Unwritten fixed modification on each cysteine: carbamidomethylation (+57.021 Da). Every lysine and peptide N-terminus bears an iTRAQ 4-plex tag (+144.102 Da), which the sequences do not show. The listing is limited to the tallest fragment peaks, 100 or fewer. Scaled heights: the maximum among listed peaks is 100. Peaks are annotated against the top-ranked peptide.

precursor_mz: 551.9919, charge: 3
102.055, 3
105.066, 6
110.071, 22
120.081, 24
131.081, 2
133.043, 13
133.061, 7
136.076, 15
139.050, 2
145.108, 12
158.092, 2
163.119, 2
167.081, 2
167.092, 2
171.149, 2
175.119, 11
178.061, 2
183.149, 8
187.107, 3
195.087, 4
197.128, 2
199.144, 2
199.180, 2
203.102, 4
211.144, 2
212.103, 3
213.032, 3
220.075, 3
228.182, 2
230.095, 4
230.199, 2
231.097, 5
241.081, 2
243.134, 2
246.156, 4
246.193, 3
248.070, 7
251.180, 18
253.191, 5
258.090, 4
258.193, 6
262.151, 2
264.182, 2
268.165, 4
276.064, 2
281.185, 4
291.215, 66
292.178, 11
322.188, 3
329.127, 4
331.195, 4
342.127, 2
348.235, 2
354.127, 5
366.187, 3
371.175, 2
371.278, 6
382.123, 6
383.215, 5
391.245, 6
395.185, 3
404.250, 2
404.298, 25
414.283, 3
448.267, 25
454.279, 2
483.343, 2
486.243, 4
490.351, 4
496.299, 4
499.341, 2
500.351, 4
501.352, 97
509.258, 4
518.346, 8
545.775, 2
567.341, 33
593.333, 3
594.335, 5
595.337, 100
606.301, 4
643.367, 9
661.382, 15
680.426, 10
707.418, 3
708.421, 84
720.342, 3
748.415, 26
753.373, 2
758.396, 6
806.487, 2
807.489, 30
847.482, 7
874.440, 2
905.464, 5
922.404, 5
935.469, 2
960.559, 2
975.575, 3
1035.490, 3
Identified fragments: 291.22 is y1 +K; 404.30 is y2 +L; 501.35 is y3 +P; 251.18 is y3++; 661.38 is y4 +C; 331.20 is y4++; 748.42 is y5 +S; 847.48 is y6 +V; 292.18 is b1 +F; 391.25 is b2 +V; 448.27 is b3 +G; 595.34 is b4 +F; 708.42 is b5 +I; 807.49 is b6 +V; 483.34 is y3-H2O; 975.58 is b8-H2O; 264.18 is a1; 567.34 is a4; 680.43 is a5; 171.15 is internal-VV-CO; 183.15 is internal-PL-CO; 187.11 is internal-VS; 199.14 is internal-VV; 211.14 is internal-PL; 220.08 is internal-SC-CO; 230.10 is internal-CP-CO; 248.07 is internal-SC; 258.09 is internal-CP; 371.18 is internal-CPL; 120.08 is F immonium; 133.04 is C(cam) immonium; 145.11 is intact tag
Ranking:
* FVGFIVVSCPLK (very high, 99%)
Modified residues: only the fixed ones; Cleavages seen: 11 of 11; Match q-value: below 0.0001; Observed mass: 1652.954 Da; Stretches of unproven order: none

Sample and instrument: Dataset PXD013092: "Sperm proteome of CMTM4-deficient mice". The sample was taken from Mus musculus. Recorded for this sample: material: sperm; itraq mix: Cmtm4 knockout and wild type. The enzyme used for digestion was trypsin. Data acquired on Q Exactive.